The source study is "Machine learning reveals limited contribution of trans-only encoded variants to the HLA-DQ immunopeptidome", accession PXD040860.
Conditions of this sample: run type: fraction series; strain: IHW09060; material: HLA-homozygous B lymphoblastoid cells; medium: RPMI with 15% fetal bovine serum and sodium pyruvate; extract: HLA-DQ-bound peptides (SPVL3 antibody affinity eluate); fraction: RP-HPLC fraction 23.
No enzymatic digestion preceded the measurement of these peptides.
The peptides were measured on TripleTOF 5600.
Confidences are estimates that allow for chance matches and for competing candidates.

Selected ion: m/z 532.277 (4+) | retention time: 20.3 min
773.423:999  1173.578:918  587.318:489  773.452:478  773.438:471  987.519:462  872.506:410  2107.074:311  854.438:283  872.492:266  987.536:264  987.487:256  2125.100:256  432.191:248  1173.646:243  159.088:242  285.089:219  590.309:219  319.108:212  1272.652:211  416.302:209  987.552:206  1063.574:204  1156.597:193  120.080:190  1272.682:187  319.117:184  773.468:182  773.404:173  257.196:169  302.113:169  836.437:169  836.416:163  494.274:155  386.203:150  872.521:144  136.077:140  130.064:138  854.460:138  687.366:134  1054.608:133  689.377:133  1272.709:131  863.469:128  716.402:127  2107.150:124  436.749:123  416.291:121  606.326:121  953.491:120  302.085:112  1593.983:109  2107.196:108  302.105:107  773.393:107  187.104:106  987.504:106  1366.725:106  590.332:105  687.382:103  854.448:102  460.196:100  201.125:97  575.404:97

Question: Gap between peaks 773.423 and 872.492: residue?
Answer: Here the gap is 99.069, a match for valine (V) with its residue mass of 99.068.

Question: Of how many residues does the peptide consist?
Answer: Residue count: 18.

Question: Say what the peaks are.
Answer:
ion	m/z
y7	773.423
y10	1173.578
y10^2+	587.318
y9	987.519
b7	854.438
y8	872.492
y3	416.302
y10-NH3	1156.597
Imm-F	120.080
y11	1272.682
b7-H2O	836.437
y9^2+	494.274
Imm-Y	136.077
y8-H2O	854.460
y12^2+	687.366
y6	716.402
y8^2+	436.749
b5	606.326
b8	953.491

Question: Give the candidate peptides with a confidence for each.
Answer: YKNISFTVWDVGGQDKIR (probable)

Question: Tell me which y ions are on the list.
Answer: y3, y6, y7, y8, y9, y10, y11 and y12.